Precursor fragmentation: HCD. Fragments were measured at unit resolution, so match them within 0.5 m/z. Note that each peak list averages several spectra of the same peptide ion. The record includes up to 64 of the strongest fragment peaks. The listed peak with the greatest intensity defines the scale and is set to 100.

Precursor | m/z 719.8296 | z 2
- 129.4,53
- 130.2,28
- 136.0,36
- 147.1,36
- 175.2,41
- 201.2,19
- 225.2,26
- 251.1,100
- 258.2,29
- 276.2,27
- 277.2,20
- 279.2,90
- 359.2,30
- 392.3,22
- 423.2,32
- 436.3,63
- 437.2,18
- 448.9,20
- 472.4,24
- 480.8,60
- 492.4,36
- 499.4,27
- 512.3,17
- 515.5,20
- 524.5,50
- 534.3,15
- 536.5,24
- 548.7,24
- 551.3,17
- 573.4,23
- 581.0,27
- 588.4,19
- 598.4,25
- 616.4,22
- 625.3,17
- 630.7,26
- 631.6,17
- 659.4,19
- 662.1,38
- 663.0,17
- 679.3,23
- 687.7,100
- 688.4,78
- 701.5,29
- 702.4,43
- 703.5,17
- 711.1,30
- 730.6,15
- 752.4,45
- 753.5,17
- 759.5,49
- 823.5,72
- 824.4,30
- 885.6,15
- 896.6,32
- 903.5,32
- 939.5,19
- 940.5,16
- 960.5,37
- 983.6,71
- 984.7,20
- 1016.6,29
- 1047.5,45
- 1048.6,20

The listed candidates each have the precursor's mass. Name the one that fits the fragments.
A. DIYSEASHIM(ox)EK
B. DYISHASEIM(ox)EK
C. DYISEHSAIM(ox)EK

Select B (DYISHASEIM(ox)EK). Matched b and y fragment ions: 13 for A, 18 for B and 14 for C.

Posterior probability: 99%
Fragment assignments: 251.1 = a2+; 279.2 = b2+; 823.5 = y7+; 480.8 = y8++; 524.5 = y9++; 752.4 = y6+; 1047.5 = y9+; 960.5 = y8+; 136.0 = imm. Y; 147.1 = y1+; 423.2 = y3+; 903.5 = b8+; 711.1 = precursor-H2O++; 824.4 = y7+ iso1; 258.2 = y2-H2O+; 1016.6 = b9+; 581.0 = y10++; 276.2 = y2+; 598.4 = b5-H2O+; 536.5 = y4+; 616.4 = b5+; 392.3 = b3+; 1048.6 = y9+ iso1; 588.4 = a5+; 659.4 = a6+; 753.5 = y6+ iso1